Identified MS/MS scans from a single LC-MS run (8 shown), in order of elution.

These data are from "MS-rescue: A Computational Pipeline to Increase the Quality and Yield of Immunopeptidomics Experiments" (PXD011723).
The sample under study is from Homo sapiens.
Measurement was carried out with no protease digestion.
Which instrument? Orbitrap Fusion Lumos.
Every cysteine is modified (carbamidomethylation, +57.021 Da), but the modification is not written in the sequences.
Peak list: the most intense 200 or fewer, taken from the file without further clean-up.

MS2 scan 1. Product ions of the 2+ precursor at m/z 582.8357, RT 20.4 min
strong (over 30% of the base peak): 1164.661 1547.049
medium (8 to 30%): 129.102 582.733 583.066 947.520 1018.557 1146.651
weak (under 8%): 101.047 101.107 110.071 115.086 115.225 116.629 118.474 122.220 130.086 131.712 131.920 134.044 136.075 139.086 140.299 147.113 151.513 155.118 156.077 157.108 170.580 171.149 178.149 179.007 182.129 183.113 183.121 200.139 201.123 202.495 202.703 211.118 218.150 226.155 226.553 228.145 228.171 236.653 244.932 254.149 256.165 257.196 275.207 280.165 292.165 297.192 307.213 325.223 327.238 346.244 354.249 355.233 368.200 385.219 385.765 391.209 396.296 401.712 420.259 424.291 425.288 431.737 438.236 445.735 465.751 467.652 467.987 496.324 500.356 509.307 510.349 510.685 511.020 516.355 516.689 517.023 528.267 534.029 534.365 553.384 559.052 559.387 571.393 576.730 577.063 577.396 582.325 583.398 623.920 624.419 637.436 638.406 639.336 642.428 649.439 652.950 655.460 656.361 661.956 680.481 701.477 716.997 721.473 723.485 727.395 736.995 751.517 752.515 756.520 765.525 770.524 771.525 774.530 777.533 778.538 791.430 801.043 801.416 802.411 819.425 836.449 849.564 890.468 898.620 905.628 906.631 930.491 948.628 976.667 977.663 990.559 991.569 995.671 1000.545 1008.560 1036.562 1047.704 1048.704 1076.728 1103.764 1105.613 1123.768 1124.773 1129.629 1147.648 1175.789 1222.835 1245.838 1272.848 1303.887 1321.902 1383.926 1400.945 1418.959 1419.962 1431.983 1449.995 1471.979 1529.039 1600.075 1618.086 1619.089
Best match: RAYHKYKAK
ID confidence: high
Close rivals: none
Source protein: Large ribosomal subunit protein uL2 (RPL8, P62917) | Taxon: Homo sapiens
Peak annotations: 101.107 imm K, 110.071 imm H, 129.102 y1-H2O, 130.086 y1-NH3, 136.075 imm Y, 147.113 y1, 200.139 y2-H2O, 201.123 y2-NH3, 211.118 b2-NH3, 218.150 y2, 228.145 b2, 346.244 y3, 391.209 b3, 465.751 b7-NH3++, 509.307 y4, 528.267 b4, 639.336 b5-NH3, 656.361 b5, 791.430 a6, 801.416 b6-H2O, 819.425 b6, 930.491 b7-NH3, 947.520 b7, 990.559 a8, 991.569 a8 iso1, 1000.545 b8-H2O, 1008.560 y8, 1018.557 b8, 1164.661 prec

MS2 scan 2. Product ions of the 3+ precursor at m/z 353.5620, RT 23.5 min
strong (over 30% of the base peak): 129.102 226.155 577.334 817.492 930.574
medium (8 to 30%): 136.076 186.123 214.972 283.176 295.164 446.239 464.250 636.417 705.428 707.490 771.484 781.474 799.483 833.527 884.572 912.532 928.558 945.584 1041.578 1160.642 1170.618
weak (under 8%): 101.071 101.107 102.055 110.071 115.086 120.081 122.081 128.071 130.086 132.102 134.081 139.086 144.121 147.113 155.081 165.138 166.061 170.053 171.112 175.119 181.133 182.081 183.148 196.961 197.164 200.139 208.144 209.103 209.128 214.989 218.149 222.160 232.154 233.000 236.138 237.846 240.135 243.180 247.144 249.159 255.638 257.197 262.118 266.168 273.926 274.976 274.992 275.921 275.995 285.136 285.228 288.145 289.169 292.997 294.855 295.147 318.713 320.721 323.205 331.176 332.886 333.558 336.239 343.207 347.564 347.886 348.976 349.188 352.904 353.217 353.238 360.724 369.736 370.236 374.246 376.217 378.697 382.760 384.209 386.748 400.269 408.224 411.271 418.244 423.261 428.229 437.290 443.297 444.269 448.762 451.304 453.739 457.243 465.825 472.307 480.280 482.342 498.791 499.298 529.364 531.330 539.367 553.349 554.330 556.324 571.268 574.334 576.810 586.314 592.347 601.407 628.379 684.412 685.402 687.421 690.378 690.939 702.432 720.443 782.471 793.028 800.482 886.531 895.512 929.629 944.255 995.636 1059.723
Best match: KPKKPGKYI
ID confidence: very high
Close rivals: none
Source protein: Transcription factor HIVEP2 (HIVEP2, P31629) | Taxon: Homo sapiens
Peak annotations: 101.107 a1, 132.102 y1, 136.076 imm Y, 208.144 b2-H2O, 209.128 b2-NH3, 226.155 b2, 283.176 int KPG, 289.169 y5++, 295.164 y2, 318.713 b6++, 336.239 b3-H2O, 347.886 prec-NH3+++, 349.188 int GKY, 374.246 b7-NH3++, 382.760 b7++, 411.271 int KKPG, 423.261 y3, 446.239 int PGKY, 451.304 int PKKP, 480.280 y4, 482.342 b4, 577.334 y5, 636.417 b6, 705.428 y6, 833.527 y7, 930.574 y8

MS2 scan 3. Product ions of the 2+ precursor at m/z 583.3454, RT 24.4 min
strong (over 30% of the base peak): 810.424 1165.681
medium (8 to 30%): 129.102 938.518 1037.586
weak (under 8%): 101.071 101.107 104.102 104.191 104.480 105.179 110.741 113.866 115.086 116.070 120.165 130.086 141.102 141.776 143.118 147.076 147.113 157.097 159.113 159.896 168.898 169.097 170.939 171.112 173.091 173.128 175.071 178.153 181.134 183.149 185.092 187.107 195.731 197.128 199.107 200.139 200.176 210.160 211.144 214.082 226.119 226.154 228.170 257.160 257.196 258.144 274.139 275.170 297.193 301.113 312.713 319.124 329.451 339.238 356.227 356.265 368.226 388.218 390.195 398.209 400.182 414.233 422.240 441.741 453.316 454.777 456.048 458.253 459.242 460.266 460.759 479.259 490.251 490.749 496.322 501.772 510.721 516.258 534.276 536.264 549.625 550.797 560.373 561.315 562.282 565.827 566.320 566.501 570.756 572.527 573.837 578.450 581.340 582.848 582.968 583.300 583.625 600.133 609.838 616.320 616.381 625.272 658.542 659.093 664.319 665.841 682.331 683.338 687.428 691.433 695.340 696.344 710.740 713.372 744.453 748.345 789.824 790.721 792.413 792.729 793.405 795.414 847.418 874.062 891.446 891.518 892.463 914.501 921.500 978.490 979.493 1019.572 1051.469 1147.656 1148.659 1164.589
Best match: KVKPPHGFQK
ID confidence: very high
Close rivals: none
Source protein: Lethal(3)malignant brain tumor-like protein 3 (L3MBTL3, Q96JM7) | Taxon: Homo sapiens
Peak annotations: 101.071 imm Q, 101.107 a1, 129.102 y1-H2O, 130.086 y1-NH3, 147.113 y1, 200.176 a2, 210.160 b2-H2O, 211.144 b2-NH3, 226.154 int KP, 228.170 b2, 257.160 y2-H2O, 258.144 y2-NH3, 275.170 y2, 339.238 b3-NH3, 356.265 b3, 422.240 y3, 453.316 b4, 460.266 int KPPH, 479.259 y4, 536.264 int PPHGF, 616.320 y5, 664.319 int PPHGFQ, 687.428 b6, 713.372 y6, 744.453 b7, 810.424 y7, 891.518 b8, 921.500 y8-NH3, 938.518 y8, 1019.572 b9, 1037.586 y9, 1165.681 prec

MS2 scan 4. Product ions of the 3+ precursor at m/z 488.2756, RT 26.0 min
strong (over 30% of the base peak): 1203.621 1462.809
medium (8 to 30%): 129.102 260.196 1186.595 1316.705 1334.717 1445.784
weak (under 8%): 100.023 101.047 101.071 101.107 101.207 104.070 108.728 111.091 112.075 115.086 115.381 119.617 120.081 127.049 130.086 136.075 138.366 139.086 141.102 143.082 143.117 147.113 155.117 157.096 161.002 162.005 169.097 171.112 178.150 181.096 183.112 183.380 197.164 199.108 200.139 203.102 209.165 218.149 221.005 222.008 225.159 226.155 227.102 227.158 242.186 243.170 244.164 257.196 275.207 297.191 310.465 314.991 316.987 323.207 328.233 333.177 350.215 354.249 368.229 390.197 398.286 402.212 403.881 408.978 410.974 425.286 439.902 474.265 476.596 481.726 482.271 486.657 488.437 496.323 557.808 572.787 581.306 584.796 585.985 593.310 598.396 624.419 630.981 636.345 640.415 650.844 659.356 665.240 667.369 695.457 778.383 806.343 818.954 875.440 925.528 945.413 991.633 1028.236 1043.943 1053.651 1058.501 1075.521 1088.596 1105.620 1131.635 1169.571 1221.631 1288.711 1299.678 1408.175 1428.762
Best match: KIREQNRYDLK
ID confidence: high
Close rivals: none
Source protein: Gamma-adducin (ADD3, Q9UEY8) | Taxon: Homo sapiens
Peak annotations: 101.071 imm Q, 101.107 a1, 129.102 y1-H2O, 130.086 y1-NH3, 136.075 imm Y, 147.113 y1, 225.159 b2-NH3, 242.186 b2, 243.170 y2-NH3, 260.196 y2, 398.286 b3, 482.271 prec-H2O+++, 593.310 b9-H2O++, 925.528 b7, 1088.596 b8, 1186.595 b9-NH3, 1203.621 b9, 1221.631 y9, 1288.711 a10, 1299.678 b10-NH3, 1316.705 b10, 1334.717 y10, 1462.809 prec

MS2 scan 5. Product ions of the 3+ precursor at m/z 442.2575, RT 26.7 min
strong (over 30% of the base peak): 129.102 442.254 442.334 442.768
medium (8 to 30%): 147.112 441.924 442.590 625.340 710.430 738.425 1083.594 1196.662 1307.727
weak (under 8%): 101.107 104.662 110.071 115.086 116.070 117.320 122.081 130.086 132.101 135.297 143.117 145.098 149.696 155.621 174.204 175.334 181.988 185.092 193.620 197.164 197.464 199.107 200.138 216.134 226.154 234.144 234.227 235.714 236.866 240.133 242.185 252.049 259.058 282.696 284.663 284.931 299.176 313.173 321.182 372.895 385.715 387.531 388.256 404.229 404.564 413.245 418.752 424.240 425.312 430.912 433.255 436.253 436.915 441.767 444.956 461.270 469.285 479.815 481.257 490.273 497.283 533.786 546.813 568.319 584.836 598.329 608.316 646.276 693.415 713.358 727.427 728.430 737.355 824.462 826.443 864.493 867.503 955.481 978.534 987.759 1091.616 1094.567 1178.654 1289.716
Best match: KIKELDHNISK
ID confidence: very high
Close rivals: none
Source protein: Structural maintenance of chromosomes protein 2 (SMC2, O95347) | Taxon: Homo sapiens
Peak annotations: 101.107 a1, 110.071 imm H, 129.102 y1-H2O, 130.086 y1-NH3, 147.112 y1, 216.134 y2-H2O, 234.144 y2, 242.185 b2, 424.240 b7-NH3++, 436.253 prec-H2O+++, 442.254 prec+++, 442.590 prec+++ iso1, 461.270 y4, 481.257 b8-NH3++, 598.329 y5, 713.358 y6, 727.427 b6, 728.430 b6 iso1, 826.443 y7, 864.493 b7, 955.481 y8, 978.534 b8, 1091.616 b9, 1178.654 b10, 1196.662 y10

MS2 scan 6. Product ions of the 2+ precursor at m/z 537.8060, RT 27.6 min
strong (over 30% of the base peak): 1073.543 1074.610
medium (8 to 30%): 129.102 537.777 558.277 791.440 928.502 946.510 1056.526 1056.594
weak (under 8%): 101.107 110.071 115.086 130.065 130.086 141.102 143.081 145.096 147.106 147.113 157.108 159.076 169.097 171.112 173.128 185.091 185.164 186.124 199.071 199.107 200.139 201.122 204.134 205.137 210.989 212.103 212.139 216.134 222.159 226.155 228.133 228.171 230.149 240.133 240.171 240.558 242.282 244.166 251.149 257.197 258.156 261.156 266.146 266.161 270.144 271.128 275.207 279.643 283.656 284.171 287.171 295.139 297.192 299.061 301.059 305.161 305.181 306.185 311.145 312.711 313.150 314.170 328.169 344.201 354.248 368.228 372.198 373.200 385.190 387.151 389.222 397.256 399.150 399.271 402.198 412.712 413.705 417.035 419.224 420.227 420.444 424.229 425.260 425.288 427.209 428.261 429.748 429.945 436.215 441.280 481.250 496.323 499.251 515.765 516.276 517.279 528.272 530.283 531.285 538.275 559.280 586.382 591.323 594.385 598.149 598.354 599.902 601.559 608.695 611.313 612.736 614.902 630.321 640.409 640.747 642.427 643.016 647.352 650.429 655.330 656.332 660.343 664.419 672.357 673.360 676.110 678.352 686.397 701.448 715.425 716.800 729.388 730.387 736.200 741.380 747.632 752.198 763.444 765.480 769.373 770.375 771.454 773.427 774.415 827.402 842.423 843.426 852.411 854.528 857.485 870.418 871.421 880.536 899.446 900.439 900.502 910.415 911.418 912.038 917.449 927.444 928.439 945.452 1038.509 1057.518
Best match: RTAVYSLHK
ID confidence: high
Close rivals: none
Source protein: rRNA N(6)-adenosine-methyltransferase METTL5 (METTL5, Q9NRN9) | Taxon: Homo sapiens
Peak annotations: 101.107 imm K, 110.071 imm H, 129.102 y1-H2O, 130.086 y1-NH3, 147.113 y1, 258.156 b2, 266.161 y2-H2O, 284.171 y2, 397.256 y3, 428.261 b4, 591.323 b5, 630.321 y5-NH3, 647.352 y5, 660.343 b6-H2O, 678.352 b6, 729.388 y6-NH3, 730.387 y6-NH3 iso1, 763.444 a7, 773.427 b7-H2O, 774.415 b7-NH3, 791.440 b7, 900.502 a8, 928.502 b8, 1074.610 prec
Another precursor seems to contribute: RTNWPNTGK (2+, m/z 537.28): 204.134 y2, 305.181 y3, 372.198 b3, 419.224 y4, 516.276 y5, 558.277 b4, 655.330 b5, 769.373 b6, 870.418 b7, 917.449 y8, 927.444 b8

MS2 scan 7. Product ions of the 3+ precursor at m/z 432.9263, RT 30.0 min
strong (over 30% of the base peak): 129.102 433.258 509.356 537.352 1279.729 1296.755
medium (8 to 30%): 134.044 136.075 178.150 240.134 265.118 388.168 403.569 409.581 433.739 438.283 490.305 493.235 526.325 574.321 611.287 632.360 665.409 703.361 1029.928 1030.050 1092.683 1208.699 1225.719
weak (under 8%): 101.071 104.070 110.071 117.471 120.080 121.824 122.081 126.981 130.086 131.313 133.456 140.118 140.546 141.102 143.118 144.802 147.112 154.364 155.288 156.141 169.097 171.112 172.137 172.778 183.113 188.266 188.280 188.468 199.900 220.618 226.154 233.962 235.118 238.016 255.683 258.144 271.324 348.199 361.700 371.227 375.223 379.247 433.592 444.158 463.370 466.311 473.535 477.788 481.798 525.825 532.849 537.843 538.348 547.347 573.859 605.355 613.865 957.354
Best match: APRLVQKEKID
ID confidence: very high
Close rivals: none
Source protein: Phosphatidylinositol-3-phosphatase SAC1 (SACM1L, Q9NTJ5) | Taxon: Homo sapiens
Peak annotations: 101.071 imm Q, 134.044 y1, 141.102 a2, 169.097 b2, 371.227 int EKI, 375.223 y3, 438.283 b4, 466.311 int PRLV, 477.788 y8-H2O++, 509.356 a5, 525.825 b9++, 537.352 b5, 573.859 b10-NH3++, 632.360 y5, 665.409 b6, 1208.699 y10-NH3, 1225.719 y10, 1296.755 prec

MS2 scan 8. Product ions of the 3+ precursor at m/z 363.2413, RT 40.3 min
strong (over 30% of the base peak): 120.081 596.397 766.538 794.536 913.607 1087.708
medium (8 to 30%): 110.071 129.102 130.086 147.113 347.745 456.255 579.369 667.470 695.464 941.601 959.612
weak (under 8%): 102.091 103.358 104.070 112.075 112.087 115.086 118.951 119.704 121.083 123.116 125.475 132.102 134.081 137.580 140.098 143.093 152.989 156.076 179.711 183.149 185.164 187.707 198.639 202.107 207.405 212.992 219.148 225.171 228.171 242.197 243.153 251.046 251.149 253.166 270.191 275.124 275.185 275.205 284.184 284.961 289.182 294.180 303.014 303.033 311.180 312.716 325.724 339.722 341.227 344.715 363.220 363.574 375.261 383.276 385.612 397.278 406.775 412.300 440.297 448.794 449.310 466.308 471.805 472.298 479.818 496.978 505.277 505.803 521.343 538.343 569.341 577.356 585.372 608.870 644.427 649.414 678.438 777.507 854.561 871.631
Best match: RLLGRVVFK
ID confidence: very high
Close rivals: none
Source protein: Histone-lysine N-methyltransferase SMYD3 (SMYD3, Q9H7B4) | Taxon: Homo sapiens
Peak annotations: 112.087 imm R-NH3, 120.081 imm F, 121.083 imm F iso1, 129.102 y1-H2O, 130.086 y1-NH3, 147.113 y1, 242.197 a2, 253.166 b2-NH3, 270.191 b2, 294.180 y2, 339.722 b6-NH3++, 383.276 b3, 412.300 a4, 440.297 b4, 466.308 y8++, 579.369 b5-NH3, 596.397 b5, 667.470 a6, 678.438 b6-NH3, 695.464 b6, 766.538 a7, 777.507 b7-NH3, 794.536 b7, 913.607 a8, 941.601 b8, 1087.708 prec
Another precursor seems to contribute: RIADIFVKK (3+, m/z 363.90): 275.205 y2, 341.227 b3, 456.255 b4, 521.343 y4, 569.341 b5